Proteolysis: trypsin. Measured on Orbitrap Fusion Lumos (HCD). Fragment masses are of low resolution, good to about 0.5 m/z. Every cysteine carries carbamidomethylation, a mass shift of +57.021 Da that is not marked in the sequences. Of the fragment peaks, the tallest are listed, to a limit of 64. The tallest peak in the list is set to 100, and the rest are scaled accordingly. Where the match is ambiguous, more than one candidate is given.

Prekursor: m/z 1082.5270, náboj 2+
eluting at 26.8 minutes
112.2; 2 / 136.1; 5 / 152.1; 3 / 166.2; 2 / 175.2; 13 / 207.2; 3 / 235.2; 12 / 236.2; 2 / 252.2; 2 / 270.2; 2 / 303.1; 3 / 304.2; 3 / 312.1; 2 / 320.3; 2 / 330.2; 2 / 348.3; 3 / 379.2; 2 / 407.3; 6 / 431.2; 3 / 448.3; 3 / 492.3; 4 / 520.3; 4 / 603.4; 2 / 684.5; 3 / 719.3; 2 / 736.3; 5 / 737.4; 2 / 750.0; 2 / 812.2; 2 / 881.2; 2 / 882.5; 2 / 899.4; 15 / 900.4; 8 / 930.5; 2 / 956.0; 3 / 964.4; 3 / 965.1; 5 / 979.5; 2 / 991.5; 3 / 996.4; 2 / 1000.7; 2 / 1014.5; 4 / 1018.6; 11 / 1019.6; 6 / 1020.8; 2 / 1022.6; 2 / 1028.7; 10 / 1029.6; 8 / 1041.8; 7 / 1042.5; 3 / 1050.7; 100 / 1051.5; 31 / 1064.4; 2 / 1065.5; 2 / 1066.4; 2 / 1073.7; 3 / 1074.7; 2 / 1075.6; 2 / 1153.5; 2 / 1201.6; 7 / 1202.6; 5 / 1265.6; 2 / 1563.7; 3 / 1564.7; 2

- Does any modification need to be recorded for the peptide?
  Yes. On the peptide: oxidation on M6.

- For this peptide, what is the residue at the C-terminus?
  Arginine, i.e. R.

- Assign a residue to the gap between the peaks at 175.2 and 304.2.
  Observed 129.0, residue mass 129.0, matched to glutamate (E).

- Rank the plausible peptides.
  TAPHIM[Oxidation]VVERDYPATYER
Confidence: 99%
Not ruled out: nothing close

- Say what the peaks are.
  136.1 = immonium Y | 175.2 = y1 | 252.2 = b3-H2O | 270.2 = b3 | 304.2 = y2 | 379.2 = a4 | 407.3 = b4 | 492.3 = a5 | 520.3 = b5 | 736.3 = y6 | 737.4 = y6 isotope | 899.4 = y7 | 900.4 = y7 isotope | 1014.5 = y8 | 1073.7 = prec-H2O++ | 1153.5 = y9-NH3 | 1265.6 = b11

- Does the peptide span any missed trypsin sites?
  1, namely after R10.

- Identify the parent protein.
  Respiratory nitrate reductase 1 alpha chain (narG, P09152), residues 882 to 899.

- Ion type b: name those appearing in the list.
  b3, b4, b5 and b11.

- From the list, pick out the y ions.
  y1, y2, y6, y7 and y8.